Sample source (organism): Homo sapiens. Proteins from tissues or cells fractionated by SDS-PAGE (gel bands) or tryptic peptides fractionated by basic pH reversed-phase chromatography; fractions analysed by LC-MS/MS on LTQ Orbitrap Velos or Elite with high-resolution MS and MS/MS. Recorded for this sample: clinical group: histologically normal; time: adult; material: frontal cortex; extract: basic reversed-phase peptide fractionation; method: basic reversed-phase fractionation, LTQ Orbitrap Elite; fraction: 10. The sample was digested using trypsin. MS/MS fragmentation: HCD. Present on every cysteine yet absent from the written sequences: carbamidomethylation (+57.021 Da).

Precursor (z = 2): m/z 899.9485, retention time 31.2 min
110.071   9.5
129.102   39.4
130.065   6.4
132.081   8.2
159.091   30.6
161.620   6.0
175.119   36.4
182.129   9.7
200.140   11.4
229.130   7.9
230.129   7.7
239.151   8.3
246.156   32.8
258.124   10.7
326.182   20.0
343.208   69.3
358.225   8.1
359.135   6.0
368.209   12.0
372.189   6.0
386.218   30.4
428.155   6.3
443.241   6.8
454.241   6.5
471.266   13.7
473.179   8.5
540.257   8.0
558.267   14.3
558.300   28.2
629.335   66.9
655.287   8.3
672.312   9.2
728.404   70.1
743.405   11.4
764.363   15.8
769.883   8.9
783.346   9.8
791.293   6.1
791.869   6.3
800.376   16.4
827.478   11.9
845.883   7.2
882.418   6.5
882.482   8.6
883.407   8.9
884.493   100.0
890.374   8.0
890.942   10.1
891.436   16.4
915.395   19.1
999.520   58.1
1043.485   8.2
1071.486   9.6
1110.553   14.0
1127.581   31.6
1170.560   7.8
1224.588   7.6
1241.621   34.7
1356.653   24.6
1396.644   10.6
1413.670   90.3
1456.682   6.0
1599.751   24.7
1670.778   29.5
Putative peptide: KAWGN[+0.9840]NQDGVVASQPAR (confidence 0.99)
PTMs: deamidation on N5 | Elemental formula: C76H119N25O26 | Monoisotopic mass: 1797.8758 Da | Error: +3.7 ppm | Matched intensity: 86% | Species: Homo sapiens | Observed mass: 1797.882 Da | Residues the ladder does not order: none
Explained peaks: {"imm. W": 159.091, "y1": 175.119, "b2-H2O": 182.129, "b2": 200.140, "y2-NH3": 229.130, "internal AW-CO": 230.129, "y2": 246.156, "internal AW": 258.124, "y3-NH3": 326.182, "y3": 343.208, "a3": 358.225, "internal WGN[+0.9840]": 359.135, "b3-H2O": 368.209, "b3": 386.218, "b4": 443.241, "y4-NH3": 454.241, "y4": 471.266, "internal WGN[+0.9840]N": 473.179, "b5-H2O": 540.257, "b5": 558.267, "y5": 558.300, "y6": 629.335, "b6-NH3": 655.287, "b6": 672.312, "y7": 728.404, "b7-NH3": 783.346, "y15-NH3^2": 791.869, "b7": 800.376, "y8": 827.478, "y9": 884.493, "prec-H2O^2": 890.942, "prec-NH3^2": 891.436, "b8": 915.395, "y10": 999.520, "a10": 1043.485, "b10": 1071.486, "y11-NH3": 1110.553, "y11": 1127.581, "b11": 1170.560, "y12": 1241.621, "y13": 1356.653, "y14-NH3": 1396.644, "y14": 1413.670, "b14": 1456.682, "y15": 1599.751, "y16": 1670.778}